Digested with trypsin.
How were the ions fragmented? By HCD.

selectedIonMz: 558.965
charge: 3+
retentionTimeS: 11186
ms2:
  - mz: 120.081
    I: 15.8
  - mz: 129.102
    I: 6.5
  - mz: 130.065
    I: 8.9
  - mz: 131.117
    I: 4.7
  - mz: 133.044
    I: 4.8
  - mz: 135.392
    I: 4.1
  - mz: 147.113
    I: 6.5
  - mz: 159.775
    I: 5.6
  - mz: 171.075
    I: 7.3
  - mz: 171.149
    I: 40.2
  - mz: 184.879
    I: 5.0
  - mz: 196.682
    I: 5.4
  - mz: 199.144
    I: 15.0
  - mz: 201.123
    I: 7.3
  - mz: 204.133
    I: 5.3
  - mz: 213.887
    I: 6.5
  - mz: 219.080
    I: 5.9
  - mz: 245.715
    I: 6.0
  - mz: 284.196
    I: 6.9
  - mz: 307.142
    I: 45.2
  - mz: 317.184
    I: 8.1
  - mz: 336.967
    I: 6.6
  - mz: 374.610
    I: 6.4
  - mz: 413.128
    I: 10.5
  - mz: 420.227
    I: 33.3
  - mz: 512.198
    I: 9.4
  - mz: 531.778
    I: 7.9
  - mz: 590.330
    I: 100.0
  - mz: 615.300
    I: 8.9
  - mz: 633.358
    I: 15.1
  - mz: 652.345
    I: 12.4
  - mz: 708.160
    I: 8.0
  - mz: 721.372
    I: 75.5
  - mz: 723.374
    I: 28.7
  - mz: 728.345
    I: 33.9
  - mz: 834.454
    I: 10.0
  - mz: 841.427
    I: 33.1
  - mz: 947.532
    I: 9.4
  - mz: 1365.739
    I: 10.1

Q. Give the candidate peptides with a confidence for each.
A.
* VVVEN(deam)GELIMGILC(cam)K, high

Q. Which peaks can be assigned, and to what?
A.
147.113	y1
307.142	y2
420.227	y3
590.330	y5
721.372	y6
834.454	y7
947.532	y8
199.144	b2
728.345	b7
841.427	b8
129.102	y1-18
171.149	a2
284.196	internal GIL
133.044	immonium C(cam)

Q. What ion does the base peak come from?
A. The peak at m/z 590.330 is the ion y5, which here means the last 5 residues (GILCK), charge 1+.